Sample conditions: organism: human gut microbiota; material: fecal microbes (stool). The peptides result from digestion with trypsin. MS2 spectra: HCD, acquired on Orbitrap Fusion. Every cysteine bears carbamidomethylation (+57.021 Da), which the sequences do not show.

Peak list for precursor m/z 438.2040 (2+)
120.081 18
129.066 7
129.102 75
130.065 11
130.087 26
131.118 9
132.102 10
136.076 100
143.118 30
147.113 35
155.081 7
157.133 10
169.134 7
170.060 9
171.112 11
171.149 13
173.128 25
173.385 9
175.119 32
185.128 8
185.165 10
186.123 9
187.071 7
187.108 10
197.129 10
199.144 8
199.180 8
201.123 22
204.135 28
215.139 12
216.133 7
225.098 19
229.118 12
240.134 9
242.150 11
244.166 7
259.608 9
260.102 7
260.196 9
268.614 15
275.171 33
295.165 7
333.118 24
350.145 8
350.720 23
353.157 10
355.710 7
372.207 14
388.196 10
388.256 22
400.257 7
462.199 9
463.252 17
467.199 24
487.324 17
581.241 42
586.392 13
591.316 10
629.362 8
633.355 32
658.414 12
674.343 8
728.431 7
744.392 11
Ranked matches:
#1 HSQNNYL	toss-up, 50%
Measured neutral mass: 874.393 Da
Peak identities:
120.081 18 unknown
129.066 7 unknown
129.102 75 unknown
130.065 11 unknown
130.087 26 unknown
131.118 9 unknown
132.102 10 y(1)
136.076 100 imm. Y
143.118 30 unknown
147.113 35 unknown
155.081 7 unknown
157.133 10 unknown
169.134 7 unknown
170.060 9 unknown
171.112 11 unknown
171.149 13 unknown
173.128 25 unknown
173.385 9 unknown
175.119 32 unknown
185.128 8 unknown
185.165 10 unknown
186.123 9 unknown
187.071 7 unknown
187.108 10 unknown
197.129 10 unknown
199.144 8 unknown
199.180 8 unknown
201.123 22 unknown
204.135 28 unknown
215.139 12 unknown
216.133 7 unknown
225.098 19 b(2)
229.118 12 unknown
240.134 9 unknown
242.150 11 unknown
244.166 7 unknown
259.608 9 unknown
260.102 7 unknown
260.196 9 unknown
268.614 15 unknown
275.171 33 unknown
295.165 7 y(2)
333.118 24 unknown
350.145 8 unknown
350.720 23 unknown
353.157 10 b(3)
355.710 7 unknown
372.207 14 unknown
388.196 10 unknown
388.256 22 unknown
400.257 7 unknown
462.199 9 unknown
463.252 17 unknown
467.199 24 b(4)
487.324 17 unknown
581.241 42 b(5)
586.392 13 unknown
591.316 10 unknown
629.362 8 unknown
633.355 32 unknown
658.414 12 unknown
674.343 8 unknown
728.431 7 unknown
744.392 11 unknown